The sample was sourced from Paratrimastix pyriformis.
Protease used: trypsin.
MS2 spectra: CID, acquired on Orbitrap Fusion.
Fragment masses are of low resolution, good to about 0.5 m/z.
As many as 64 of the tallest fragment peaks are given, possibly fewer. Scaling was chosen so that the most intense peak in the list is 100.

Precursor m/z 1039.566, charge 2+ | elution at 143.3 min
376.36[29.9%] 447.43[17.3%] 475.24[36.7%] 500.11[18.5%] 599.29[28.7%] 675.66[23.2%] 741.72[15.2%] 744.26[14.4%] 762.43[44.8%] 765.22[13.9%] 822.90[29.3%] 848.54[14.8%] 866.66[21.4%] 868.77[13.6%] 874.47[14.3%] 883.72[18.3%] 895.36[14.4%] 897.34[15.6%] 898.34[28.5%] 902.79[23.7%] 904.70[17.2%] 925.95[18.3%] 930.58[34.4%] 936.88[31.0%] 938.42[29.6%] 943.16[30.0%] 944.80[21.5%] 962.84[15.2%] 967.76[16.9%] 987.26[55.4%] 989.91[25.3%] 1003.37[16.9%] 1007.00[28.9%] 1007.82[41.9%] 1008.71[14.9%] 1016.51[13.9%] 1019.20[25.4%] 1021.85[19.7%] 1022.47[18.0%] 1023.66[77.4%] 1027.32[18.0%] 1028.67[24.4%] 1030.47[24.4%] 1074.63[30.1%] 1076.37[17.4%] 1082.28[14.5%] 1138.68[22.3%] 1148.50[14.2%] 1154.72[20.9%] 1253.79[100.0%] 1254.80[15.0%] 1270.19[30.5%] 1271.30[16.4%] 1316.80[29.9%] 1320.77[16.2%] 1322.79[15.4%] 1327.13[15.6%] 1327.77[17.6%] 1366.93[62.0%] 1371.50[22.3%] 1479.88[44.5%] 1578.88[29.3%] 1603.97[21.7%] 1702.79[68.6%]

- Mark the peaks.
  1253.79 = y9+, 1023.66 = y7+, 1702.79 = b16+, 1366.93 = y10+, 762.43 = y5+, 1479.88 = y11+, 475.24 = y2+, 930.58 = y15-H2O++, 1316.80 = b12+, 376.36 = y1+, 1578.88 = y12+, 599.29 = b6+, 1030.47 = precursor-H2O++, 675.66 = y4+, 1138.68 = y8+, 1603.97 = b15+, 500.11 = b5+, 1254.80 = y9+ isotope

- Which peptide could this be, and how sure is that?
  EAADIVILDDNFSSIVK[TMT6plex]
Confidence in the match: very strong

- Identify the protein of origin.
  Ion-transporting P-type ATPase (PAPYR_761, A0ABQ8UUE7), residues 730 to 746.